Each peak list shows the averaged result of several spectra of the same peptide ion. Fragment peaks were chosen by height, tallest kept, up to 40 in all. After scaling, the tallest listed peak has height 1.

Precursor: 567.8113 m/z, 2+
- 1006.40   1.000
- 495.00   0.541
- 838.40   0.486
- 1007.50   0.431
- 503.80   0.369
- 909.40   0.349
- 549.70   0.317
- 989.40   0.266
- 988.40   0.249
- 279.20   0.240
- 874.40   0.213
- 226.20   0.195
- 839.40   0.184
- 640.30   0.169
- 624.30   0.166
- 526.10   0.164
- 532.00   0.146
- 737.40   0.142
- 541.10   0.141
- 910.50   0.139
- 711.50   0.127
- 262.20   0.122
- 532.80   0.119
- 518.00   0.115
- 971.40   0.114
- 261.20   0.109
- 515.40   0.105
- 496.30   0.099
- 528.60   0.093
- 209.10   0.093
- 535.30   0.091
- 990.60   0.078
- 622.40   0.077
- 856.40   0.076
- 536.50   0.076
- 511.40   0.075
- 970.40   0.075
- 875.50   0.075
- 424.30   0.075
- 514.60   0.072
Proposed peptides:
1. KPATLEAYNK (99%)
Elemental formula: C51H83N13O16 | Matched intensity: 79% | Cleavages seen: 9 of 9 | Protein: Probable pyruvate decarboxylase Pdc101 (pdc101, Q92345) | Organism: Schizosaccharomyces pombe | Residues whose order the peaks leave open: none
Assignments: [(209.10, "b(2)-17"), (226.20, "b(2)"), (261.20, "y(2)"), (279.20, "b(3)-18"), (424.30, "y(3)"), (495.00, "y(4)"), (503.80, "y(9)^2"), (511.40, "b(5)"), (622.40, "b(6)-18"), (624.30, "y(5)"), (640.30, "b(6)"), (711.50, "b(7)"), (737.40, "y(6)"), (838.40, "y(7)"), (839.40, "y(7) 13C"), (856.40, "b(8)-18"), (874.40, "b(8)"), (875.50, "b(8) 13C"), (909.40, "y(8)"), (910.50, "y(8) 13C"), (970.40, "b(9)-18"), (971.40, "b(9)-17"), (988.40, "b(9)"), (989.40, "y(9)-17"), (990.60, "y(9)-17 13C"), (1006.40, "y(9)"), (1007.50, "y(9) 13C")]

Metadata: Origin (species): Schizosaccharomyces pombe. Fragmentation type: CID. Expect fragment mass errors of up to 0.5 m/z.